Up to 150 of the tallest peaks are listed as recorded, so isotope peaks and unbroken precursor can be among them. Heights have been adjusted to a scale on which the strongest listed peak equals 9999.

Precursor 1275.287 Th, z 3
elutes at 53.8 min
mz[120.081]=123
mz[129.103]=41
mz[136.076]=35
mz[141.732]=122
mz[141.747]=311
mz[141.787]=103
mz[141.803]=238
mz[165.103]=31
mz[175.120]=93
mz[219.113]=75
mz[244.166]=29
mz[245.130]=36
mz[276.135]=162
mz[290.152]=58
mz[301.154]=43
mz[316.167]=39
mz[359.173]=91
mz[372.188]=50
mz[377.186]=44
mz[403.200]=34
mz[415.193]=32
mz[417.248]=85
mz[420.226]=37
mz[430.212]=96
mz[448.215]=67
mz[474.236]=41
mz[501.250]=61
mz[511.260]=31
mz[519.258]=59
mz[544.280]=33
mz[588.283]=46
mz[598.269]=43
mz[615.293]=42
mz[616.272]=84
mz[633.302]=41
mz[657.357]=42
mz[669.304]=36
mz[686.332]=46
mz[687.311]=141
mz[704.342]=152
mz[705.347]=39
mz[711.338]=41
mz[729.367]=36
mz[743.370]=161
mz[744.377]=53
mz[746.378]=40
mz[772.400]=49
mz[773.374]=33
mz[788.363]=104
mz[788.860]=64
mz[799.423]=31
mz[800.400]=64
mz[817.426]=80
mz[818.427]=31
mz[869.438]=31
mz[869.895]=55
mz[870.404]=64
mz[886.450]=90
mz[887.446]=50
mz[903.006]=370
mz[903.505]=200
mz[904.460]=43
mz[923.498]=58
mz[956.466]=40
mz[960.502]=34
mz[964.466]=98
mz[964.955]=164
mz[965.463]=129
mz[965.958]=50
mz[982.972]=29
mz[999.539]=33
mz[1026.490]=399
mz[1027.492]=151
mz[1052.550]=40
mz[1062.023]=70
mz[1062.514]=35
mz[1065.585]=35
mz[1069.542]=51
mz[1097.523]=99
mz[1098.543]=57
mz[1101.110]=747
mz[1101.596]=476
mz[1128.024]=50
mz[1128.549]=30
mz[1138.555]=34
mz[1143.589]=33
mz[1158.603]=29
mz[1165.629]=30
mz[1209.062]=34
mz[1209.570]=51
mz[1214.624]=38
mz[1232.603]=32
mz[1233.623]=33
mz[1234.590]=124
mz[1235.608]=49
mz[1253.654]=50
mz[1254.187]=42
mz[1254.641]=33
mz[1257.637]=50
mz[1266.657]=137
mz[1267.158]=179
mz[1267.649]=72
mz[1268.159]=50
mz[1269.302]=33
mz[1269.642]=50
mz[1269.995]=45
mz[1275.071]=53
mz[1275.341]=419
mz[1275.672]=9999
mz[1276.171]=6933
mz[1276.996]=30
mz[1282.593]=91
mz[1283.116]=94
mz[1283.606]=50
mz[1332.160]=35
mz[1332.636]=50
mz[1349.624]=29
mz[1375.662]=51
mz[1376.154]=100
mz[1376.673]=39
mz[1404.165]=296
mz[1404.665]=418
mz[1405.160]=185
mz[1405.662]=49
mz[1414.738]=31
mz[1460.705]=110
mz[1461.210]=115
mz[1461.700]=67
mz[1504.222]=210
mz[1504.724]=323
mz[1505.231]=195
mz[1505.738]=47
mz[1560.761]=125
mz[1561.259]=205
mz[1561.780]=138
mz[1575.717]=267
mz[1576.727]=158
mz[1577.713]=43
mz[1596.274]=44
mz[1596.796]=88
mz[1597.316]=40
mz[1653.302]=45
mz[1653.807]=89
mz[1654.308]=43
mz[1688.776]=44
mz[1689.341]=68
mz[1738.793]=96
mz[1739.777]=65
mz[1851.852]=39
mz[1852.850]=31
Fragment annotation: y1 +R (175.12); y3 +LE (417.25); y6 +PND (743.37); y6^2 (372.19); y9 +PGE (1026.49); y10 +A (1097.52); y11 +H (1234.59); y12 +D (1349.62); y14 +PE (1575.72); y14^2 (788.36); y15 +Y (1738.79); y15^2 (869.90); y16 +L (1851.85); y17^2 +L (982.97); y19^2 +SA (1062.02); y21^2 +YM (1209.06); y22^2 +F (1282.59); y24^2 +SV (1375.66); y25^2 +G (1404.17); y26^2 +I (1460.71); y27^2 +S (1504.22); y28^2 +L (1560.76); y29^2 +A (1596.27); y30^2 +N (1653.30); b2 +FA (219.11); b3 +A (290.15); b4 +S (377.19); b5 +A (448.22); b6 +A (519.26); b7 +N (633.30); b8 +A (704.34); b9 +L (817.43); b10 +S (904.46); b4-H2O (359.17); b5-H2O (430.21); b6-H2O (501.25); b7-H2O (615.29); b7-NH3 (616.27); b8-H2O (686.33); b8-NH3 (687.31); b9-H2O (799.42); b9-NH3 (800.40); b10-H2O (886.45); b11-H2O (999.54); b13-H2O (1143.59); a5 (420.23); precursor-H2O^3 (1269.30); internal AASA (301.15); immonium F (120.08); immonium Y (136.08); b8 isotope (705.35); y6 isotope (744.38); y14^2 isotope (788.86); b9 isotope (818.43); y15^2 isotope (870.40); b10-H2O isotope (887.45); y9 isotope (1027.49); y21^2 isotope (1209.57); precursor-H2O^3 isotope (1269.64); y24^2 isotope (1376.15); y25^2 isotope (1404.67); y25^2 2nd isotope (1405.16); y25^2 3rd isotope (1405.66); y26^2 isotope (1461.21); y26^2 2nd isotope (1461.70); y27^2 isotope (1504.72); y27^2 2nd isotope (1505.23); y27^2 3rd isotope (1505.74); y28^2 isotope (1561.26); y14 isotope (1576.73); y30^2 isotope (1653.81); y30^2 2nd isotope (1654.31); y16 isotope (1852.85)
Possible identities: {"FAASAANALSIGSVFYMSALLYPEDHAPGEPNDLER": "99%"}
Intensity explained: 23%
Cleavages seen: 25 of 35
Protein's organism: Nitratidesulfovibrio vulgaris
Neutral mass: 3822.839 Da
Stretches of unproven order: F1-A2, S13-V14, Y16-M17, S18-A19, P23-E24, P28-E30, P31-D33, L34-E35

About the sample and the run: Organisms in this study: Nitratidesulfovibrio vulgaris str. Hildenborough and Methanococcus maripaludis S2. Recorded for this sample: material: whole cells; medium: CCMA medium, anaerobic, 37 °C; time: stationary phase. Protein cleavage by trypsin. Run on Orbitrap Exploris 480, fragmented with HCD.